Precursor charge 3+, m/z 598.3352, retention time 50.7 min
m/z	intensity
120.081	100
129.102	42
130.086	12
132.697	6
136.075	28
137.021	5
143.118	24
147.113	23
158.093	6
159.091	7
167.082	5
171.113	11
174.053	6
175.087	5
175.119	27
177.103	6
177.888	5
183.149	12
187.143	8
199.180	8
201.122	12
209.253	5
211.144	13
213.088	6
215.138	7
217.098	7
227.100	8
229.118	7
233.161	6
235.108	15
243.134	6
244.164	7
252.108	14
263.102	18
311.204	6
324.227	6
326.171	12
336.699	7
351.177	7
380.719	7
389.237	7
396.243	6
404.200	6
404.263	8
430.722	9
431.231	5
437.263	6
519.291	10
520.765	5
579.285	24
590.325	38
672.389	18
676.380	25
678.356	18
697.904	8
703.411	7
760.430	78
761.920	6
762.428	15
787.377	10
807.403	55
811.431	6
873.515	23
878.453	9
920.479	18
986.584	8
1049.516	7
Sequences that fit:
1) NHVDLVELLGIADTKR, 0.99
Modified residues: none; Theoretical neutral mass: 1791.9843 Da; Intensity explained: 37%; Backbone bonds with an ion: 12 of 15
Peak assignments:
  175.119 y1
  404.263 y3
  519.291 y4
  590.325 y5
  703.411 y6
  760.430 y7
  380.719 y7++
  873.515 y8
  437.263 y8++
  986.584 y9
  252.108 b2
  351.177 b3
  579.285 b5
  678.356 b6
  807.403 b7
  404.200 b7++
  920.479 b8
  158.093 y1-NH3

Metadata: The sample analysed here came from Arabidopsis thaliana. The proteins were cleaved with trypsin. Instrument: Orbitrap Exploris 480; fragmentation: HCD.